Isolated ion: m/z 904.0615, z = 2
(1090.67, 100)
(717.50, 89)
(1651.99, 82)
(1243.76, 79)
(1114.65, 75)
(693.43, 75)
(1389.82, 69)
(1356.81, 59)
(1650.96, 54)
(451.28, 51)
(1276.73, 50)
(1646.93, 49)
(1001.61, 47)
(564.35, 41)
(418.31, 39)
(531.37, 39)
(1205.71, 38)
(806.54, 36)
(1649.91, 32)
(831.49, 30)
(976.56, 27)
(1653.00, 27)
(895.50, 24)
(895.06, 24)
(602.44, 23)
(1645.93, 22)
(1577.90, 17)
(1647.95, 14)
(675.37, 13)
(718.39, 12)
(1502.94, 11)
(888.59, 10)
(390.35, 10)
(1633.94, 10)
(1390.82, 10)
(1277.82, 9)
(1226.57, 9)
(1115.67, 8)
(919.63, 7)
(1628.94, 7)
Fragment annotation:
  451.28 y1
  564.35 y2
  693.43 y3
  806.54 y4
  919.63 y5
  976.56 y6
  1090.67 y7
  1205.71 y8
  1276.73 y9
  1389.82 y10
  418.31 b1
  531.37 b2
  602.44 b3
  717.50 b4
  831.49 b5
  888.59 b6
  1001.61 b7
  1114.65 b8
  1243.76 b9
  1356.81 b10
  675.37 y3-H2O
  390.35 a1
  895.06 precursor-H2O++
  718.39 b4 iso1
  1115.67 b8 iso1
  1277.82 y9 iso1
  1390.82 y10 iso1
Leading candidate: [TMTpro]-LLADNGLIELK[TMTpro]
Estimated confidence: 99%
Modifications: a TMTpro tag on the N-terminus and a TMTpro tag on K11 | Calculated monoisotopic mass: 1806.1112 Da | Precursor mass error: -1.5 ppm | Cleavages seen: 10 of 10 | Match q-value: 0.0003 | Protein: Lipoprotein (KY5_1344c, A0A291Q426) | Location: 155-165 | Species: Streptomyces formicae | Neutral mass: 1806.108 Da | Order taken from the database: none

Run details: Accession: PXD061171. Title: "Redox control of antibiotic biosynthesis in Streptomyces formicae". The specimen is from Streptomyces formicae. Proteins were subjected to digestion with trypsin. Note that the data were acquired on Orbitrap Eclipse with CID fragmentation. Fragment tolerance: 0.5 m/z.